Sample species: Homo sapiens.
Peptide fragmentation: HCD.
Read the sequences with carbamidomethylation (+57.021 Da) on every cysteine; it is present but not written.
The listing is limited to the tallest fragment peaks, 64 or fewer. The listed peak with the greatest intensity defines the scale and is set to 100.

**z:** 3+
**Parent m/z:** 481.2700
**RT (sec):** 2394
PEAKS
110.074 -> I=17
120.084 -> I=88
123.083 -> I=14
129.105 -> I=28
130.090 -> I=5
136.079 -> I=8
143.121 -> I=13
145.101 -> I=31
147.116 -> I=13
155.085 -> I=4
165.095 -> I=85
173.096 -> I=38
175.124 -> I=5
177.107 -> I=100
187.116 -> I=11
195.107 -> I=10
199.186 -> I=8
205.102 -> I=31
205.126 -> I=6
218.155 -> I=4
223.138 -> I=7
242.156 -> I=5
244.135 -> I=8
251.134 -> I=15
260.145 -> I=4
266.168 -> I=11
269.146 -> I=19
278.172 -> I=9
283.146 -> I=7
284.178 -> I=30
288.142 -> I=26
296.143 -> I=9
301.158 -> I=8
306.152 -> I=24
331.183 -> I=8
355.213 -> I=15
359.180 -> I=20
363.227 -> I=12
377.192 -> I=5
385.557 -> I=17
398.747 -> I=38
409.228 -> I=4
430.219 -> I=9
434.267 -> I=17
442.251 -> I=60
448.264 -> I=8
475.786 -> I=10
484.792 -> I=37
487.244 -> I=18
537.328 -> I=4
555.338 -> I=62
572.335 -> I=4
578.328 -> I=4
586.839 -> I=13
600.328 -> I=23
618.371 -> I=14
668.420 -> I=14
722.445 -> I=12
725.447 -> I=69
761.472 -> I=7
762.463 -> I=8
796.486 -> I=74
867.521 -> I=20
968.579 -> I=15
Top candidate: [+42.0106]-ARGFTAAGILSAHK, probability 0.90
Modified residues: acetylation on the N-terminus
Molecular formula: C64H104N20O18
Precursor mass error: +3.1 ppm
Intensity explained: 6%
Bonds covered: 4 of 13
Protein match: Pyrroline-5-carboxylate reductase 2 (PYCR2, Q96C36)
Order not fixed by the main ion series: A1-T5, A6-G8, L10-S11, A12-K14
Interpreted peaks: [(110.074, "imm(H)"), (155.085, "b3-18^2+"), (278.172, "y5^2+"), (355.213, "y3"), (668.420, "y6"), (867.521, "y9")]